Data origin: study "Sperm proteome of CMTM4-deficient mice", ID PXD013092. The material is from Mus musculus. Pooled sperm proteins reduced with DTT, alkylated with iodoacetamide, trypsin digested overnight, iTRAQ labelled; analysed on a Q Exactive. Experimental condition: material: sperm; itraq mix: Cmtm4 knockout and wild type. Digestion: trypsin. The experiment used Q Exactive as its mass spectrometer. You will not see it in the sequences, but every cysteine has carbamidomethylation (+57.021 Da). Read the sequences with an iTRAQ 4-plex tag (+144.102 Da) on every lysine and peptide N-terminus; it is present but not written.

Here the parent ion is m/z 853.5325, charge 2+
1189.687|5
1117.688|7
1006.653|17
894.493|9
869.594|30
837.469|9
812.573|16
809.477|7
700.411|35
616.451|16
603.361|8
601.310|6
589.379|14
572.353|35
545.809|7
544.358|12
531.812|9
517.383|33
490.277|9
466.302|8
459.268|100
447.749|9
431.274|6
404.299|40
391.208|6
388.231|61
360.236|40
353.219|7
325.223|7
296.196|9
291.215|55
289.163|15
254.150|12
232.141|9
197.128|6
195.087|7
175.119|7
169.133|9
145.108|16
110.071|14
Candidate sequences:
  SGVALQHGPVVLLK, secure
Molecular formula: C73[13C]6H136N20[15N]2O19
Theoretical neutral mass: 1705.0494 Da
Share of listed intensity explained: 91%
Protein match: Epididymis-specific alpha-mannosidase (Man2b2, O54782)
Residues: 848-861
Organism: Mus musculus
Peaks accounted for: imm. H 110.071 | cleaved tag 145.108 | internal PV-CO 169.133 | internal HG 195.087 | internal PV 197.128 | b1 232.141 | internal GPV 254.150 | b2 289.163 | y1 291.215 | internal PVV 296.196 | internal GPVV 353.219 | a3 360.236 | b3 388.231 | internal HGPV 391.208 | y2 404.299 | a4 431.274 | b8++ 447.749 | b4 459.268 | y3 517.383 | a5 544.358 | b10++ 545.809 | b5 572.353 | y4 616.451 | b6 700.411 | a7 809.477 | y6 812.573 | b7 837.469 | y7 869.594 | b8 894.493 | y8 1006.653 | y9-NH3 1117.688 | b11 1189.687